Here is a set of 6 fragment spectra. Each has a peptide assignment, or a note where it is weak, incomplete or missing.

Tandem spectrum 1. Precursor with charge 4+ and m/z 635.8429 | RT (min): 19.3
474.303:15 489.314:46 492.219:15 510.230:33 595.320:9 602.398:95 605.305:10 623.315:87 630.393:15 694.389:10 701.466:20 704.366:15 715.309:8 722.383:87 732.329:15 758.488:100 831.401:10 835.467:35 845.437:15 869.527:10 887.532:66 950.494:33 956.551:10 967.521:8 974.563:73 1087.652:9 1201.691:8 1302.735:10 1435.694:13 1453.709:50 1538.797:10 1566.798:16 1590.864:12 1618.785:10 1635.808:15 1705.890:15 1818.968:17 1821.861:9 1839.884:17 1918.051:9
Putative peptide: HGESVLVLDKC(cam)TNLSEGVLSVRK
ID confidence: 0.99
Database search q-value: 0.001 | From protein: Exostosin-2 (EXT2, Q93063)
Fragment assignments: 489.314 (y4); 602.398 (y5); 701.466 (y6); 758.488 (y7); 887.532 (y8); 974.563 (y9); 1087.652 (y10); 1201.691 (y11); 1302.735 (y12); 1590.864 (y14); 1705.890 (y15); 1818.968 (y16); 1918.051 (y17); 510.230 (b5); 623.315 (b6); 722.383 (b7); 835.467 (b8); 950.494 (b9); 1453.709 (b13); 1566.798 (b14); 1839.884 (b17); 869.527 (y8-H2O); 956.551 (y9-H2O); 492.219 (b5-H2O); 605.305 (b6-H2O); 704.366 (b7-H2O); 1435.694 (b13-H2O); 1635.808 (b15-H2O); 595.320 (a6); 694.389 (a7); 1538.797 (a14)

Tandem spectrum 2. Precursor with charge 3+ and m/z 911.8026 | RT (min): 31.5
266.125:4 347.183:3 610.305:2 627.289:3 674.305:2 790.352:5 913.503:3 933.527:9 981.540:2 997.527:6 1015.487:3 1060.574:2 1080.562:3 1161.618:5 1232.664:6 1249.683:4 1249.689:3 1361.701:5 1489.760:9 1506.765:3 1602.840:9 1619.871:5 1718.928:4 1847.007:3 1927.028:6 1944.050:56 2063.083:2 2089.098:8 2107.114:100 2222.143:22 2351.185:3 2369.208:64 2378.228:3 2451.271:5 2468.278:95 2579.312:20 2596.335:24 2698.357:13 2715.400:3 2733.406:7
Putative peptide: HQVFDYPQVLQEATFC(cam)VVLRGAR
ID confidence: 0.99
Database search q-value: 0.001 | From protein: Exostosin-2 (EXT2, Q93063)
Fragment assignments: 1249.683 (y11); 1619.871 (y14); 1718.928 (y15); 1847.007 (y16); 1944.050 (y17); 2107.114 (y18); 2222.143 (y19); 2369.208 (y20); 2468.278 (y21); 2596.335 (y22); 266.125 (b2); 627.289 (b5); 790.352 (b6); 913.503 (y8-NH3); 1060.574 (y9-NH3); 1161.618 (y10-NH3); 1232.664 (y11-NH3); 1361.701 (y12-NH3); 1489.760 (y13-NH3); 1602.840 (y14-NH3); 1927.028 (y17-NH3); 2089.098 (y18-H2O); 2351.185 (y20-H2O); 2451.271 (y21-NH3); 2579.312 (y22-NH3); 347.183 (b3-H2O); 2733.406 (p)

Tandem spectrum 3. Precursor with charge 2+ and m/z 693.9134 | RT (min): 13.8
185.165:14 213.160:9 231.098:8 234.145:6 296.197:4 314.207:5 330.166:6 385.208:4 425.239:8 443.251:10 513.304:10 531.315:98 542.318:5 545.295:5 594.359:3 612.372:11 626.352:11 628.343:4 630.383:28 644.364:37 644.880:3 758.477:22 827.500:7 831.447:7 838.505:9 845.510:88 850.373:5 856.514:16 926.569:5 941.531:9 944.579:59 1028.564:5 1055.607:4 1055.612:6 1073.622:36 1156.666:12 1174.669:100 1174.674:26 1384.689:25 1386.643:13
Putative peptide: VITEVSKVPSLSK
ID confidence: 0.99
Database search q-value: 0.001 | From protein: Exostosin-2 (EXT2, Q93063)
Fragment assignments: 234.145 (y2); 531.315 (y5); 630.383 (y6); 758.477 (y7); 845.510 (y8); 944.579 (y9); 1073.622 (y10); 1174.669 (y11); 213.160 (b2); 314.207 (b3); 443.251 (b4); 542.318 (b5); 856.514 (b8); 513.304 (y5-H2O); 612.372 (y6-H2O); 827.500 (y8-H2O); 926.569 (y9-H2O); 1055.607 (y10-H2O); 1156.666 (y11-H2O); 296.197 (b3-H2O); 425.239 (b4-H2O); 838.505 (b8-H2O); 185.165 (a2); 231.098 (int TE); 330.166 (int TEV); 385.208 (int PSLS)

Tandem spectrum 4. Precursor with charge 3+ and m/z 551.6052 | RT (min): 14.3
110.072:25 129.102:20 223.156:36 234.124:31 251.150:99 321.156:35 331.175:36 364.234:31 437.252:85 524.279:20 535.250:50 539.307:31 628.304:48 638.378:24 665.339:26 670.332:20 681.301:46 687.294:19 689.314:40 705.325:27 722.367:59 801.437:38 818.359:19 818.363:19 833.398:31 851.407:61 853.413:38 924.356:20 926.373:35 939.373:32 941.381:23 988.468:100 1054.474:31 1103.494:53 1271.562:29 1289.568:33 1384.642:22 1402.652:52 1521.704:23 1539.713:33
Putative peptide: LHLWDHEM(ox)NKWK
ID confidence: 0.80
Alternative assignments: LHLWDHEMNKW(ox)K [0.15]
From protein: Exostosin-2 (EXT2, Q93063)
Fragment assignments (top candidate): 722.367 (y5); 851.407 (y6); 988.468 (y7); 1103.494 (y8); 1289.568 (y9); 1402.652 (y10); 1539.713 (y11); 251.150 (b2); 364.234 (b3); 665.339 (b5); 129.102 (y1-H2O); 833.398 (y6-H2O); 1271.562 (y9-H2O); 1384.642 (y10-H2O); 1521.704 (y11-H2O); 223.156 (a2); 110.072 (imm H)

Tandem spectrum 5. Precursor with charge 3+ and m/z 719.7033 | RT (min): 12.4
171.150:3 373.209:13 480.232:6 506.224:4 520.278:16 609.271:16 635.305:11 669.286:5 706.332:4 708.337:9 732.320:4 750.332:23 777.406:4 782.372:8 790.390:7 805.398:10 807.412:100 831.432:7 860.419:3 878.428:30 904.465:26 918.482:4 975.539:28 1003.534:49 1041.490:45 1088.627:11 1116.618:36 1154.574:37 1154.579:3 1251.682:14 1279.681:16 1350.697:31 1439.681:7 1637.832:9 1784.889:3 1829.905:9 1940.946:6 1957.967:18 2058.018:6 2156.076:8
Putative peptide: VVEHRADPVLYKDDFPEK
ID confidence: 0.99
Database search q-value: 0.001 | From protein: Exostosin-2 (EXT2, Q93063)
Fragment assignments: 373.209 (y3); 520.278 (y4); 635.305 (y5); 750.332 (y6); 878.428 (y7); 1041.490 (y8); 1154.574 (y9); 1350.697 (y11); 1829.905 (y15); 2058.018 (y17); 807.412 (b7); 904.465 (b8); 1003.534 (b9); 1116.618 (b10); 1279.681 (b11); 1637.832 (b14); 1784.889 (b15); 732.320 (y6-H2O); 860.419 (y7-H2O); 1940.946 (y16-H2O); 790.390 (b7-NH3); 171.150 (a2); 975.539 (a9); 1088.627 (a10); 1251.682 (a11); 480.232 (int HRAD); 506.224 (int KDDF)

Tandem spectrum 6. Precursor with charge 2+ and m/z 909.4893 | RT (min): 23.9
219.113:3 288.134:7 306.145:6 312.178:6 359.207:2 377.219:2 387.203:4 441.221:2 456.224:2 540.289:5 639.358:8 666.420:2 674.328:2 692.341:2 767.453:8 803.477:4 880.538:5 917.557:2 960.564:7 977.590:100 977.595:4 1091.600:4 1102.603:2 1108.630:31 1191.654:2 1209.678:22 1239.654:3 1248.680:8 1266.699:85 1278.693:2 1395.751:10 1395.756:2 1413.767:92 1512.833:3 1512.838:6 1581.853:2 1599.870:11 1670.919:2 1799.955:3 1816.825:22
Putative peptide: FASVFGTMPLKVVEHR
ID confidence: 0.99
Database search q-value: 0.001 | From protein: Exostosin-2 (EXT2, Q93063)
Fragment assignments: 312.178 (y2); 441.221 (y3); 540.289 (y4); 639.358 (y5); 767.453 (y6); 880.538 (y7); 977.590 (y8); 1108.630 (y9); 1209.678 (y10); 1266.699 (y11); 1413.767 (y12); 1512.838 (y13); 1599.870 (y14); 1670.919 (y15); 219.113 (b2); 306.145 (b3); 1278.693 (b12); 960.564 (y8-NH3); 1091.600 (y9-NH3); 1248.680 (y11-H2O); 1395.756 (y12-H2O); 1581.853 (y14-H2O); 288.134 (b3-H2O); 387.203 (b4-H2O); 692.341 (b7-H2O); 666.420 (int PLKVVE)

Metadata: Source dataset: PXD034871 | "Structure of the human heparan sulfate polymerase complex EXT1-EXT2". The material is from Homo sapiens. Quality control of a purified recombinant human EXT1-EXT2 heparan sulfate polymerase complex, secreted from FreeStyle 293-F cells, before cryo-EM structure determination. A single proteomic run of the purified protein was made to confirm its composition. Purified EXT1-EXT2 complex separated by SDS-PAGE, in-gel trypsin digestion; nanoLC (Reprosil C18, 50 min gradient) coupled to Q Exactive Plus, data-dependent top-10 HCD, positive mode. The sample: strain: FreeStyle 293-F; material: purified recombinant protein complex (EXT1-EXT2); genotype: co-expression of N-terminally truncated EXT1 and EXT2 (His-tagged, secreted); extract: in-gel trypsin digest. The enzyme used for digestion was trypsin.